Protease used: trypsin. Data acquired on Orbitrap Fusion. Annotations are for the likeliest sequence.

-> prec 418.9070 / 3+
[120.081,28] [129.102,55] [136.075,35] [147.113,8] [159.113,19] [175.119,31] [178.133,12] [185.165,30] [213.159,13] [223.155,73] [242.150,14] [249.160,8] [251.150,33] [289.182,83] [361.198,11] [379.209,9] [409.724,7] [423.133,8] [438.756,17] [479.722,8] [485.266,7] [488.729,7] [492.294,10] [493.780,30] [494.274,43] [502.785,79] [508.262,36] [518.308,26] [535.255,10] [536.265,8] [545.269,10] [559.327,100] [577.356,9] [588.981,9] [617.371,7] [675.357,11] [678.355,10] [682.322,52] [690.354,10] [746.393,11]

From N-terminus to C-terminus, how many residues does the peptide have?
Number of residues: 10.

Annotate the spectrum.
{"175.119": "y1", "577.356": "y4", "289.182": "y4^2", "438.756": "y7^2", "502.785": "y8^2", "559.327": "y9^2", "251.150": "b2", "379.209": "b3", "492.294": "b4", "678.355": "b6", "675.357": "y5-17", "746.393": "y6-17", "493.780": "y8-18^2", "494.274": "y8-17^2", "361.198": "b3-18", "223.155": "a2", "242.150": "internal IQ", "120.081": "imm(F)"}

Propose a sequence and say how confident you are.
HIQLADFVRR
Assignment confidence: secure